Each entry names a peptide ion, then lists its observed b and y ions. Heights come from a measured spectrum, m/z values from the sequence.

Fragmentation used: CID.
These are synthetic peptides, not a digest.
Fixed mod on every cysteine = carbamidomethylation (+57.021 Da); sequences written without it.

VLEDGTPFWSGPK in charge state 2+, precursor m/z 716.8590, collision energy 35
213.160	36	b2
244.166	10	y2
301.187	25	y3
342.202	42	b3
361.187	1	y6++
388.219	65	y4
409.713	13	y7++
457.229	69	b4
460.237	3	y8++
488.748	2	y9++
514.251	32	b5
546.261	6	y10++
574.298	58	y5
610.783	107	y11++
615.298	256	b6
667.325	65	y12++
721.367	2	y6
818.420	999	y7
859.420	19	b8
919.467	93	y8
976.489	156	y9
1045.499	30	b9
1091.516	192	y10
1132.531	18	b10
1189.552	5	b11
1220.558	218	y11
1286.605	2	b12
1333.642	4	y12

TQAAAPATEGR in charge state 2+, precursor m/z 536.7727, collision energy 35
175.119	1	y1
230.114	345	b2
232.140	19	y2
267.138	1	y5++
301.151	226	b3
361.183	14	y3
372.188	168	b4
422.220	5	y9++
443.225	425	b5
462.231	14	y4
486.249	14	y10++
533.268	1	y5
611.315	7	b7
630.321	999	y6
701.358	342	y7
712.362	11	b8
772.395	321	y8
841.405	15	b9
843.432	894	y9
898.427	1	b10
971.490	1	y10

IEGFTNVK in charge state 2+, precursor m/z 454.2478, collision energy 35
147.113	4	y1
243.134	311	b2
246.181	6	y2
300.155	18	b3
304.674	1	y5++
333.184	1	y6++
360.224	8	y3
397.706	9	y7++
447.224	13	b4
461.272	44	y4
548.271	2	b5
608.340	30	y5
662.314	6	b6
665.362	999	y6
761.383	11	b7
794.404	126	y7